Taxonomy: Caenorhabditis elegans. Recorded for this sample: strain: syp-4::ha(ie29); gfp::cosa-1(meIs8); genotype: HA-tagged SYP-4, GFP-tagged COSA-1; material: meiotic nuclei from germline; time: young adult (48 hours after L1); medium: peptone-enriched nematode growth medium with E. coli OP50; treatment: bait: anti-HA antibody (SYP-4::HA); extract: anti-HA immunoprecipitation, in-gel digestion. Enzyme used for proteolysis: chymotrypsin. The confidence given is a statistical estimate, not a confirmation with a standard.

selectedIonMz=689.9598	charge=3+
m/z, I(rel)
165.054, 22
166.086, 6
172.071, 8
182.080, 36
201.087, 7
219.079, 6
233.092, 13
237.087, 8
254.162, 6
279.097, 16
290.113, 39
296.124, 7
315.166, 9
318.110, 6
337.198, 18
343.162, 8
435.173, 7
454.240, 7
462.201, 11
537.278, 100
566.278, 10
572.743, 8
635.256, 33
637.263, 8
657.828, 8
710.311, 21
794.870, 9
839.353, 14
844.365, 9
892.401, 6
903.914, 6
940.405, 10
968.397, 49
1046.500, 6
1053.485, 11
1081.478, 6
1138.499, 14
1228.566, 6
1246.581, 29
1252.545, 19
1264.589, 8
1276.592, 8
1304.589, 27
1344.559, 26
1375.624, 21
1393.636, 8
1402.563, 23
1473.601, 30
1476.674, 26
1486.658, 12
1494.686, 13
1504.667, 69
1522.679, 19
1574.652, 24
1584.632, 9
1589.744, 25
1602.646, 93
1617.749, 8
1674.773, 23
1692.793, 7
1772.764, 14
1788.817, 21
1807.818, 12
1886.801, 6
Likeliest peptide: no confident match
Measured neutral mass: 2066.858 Da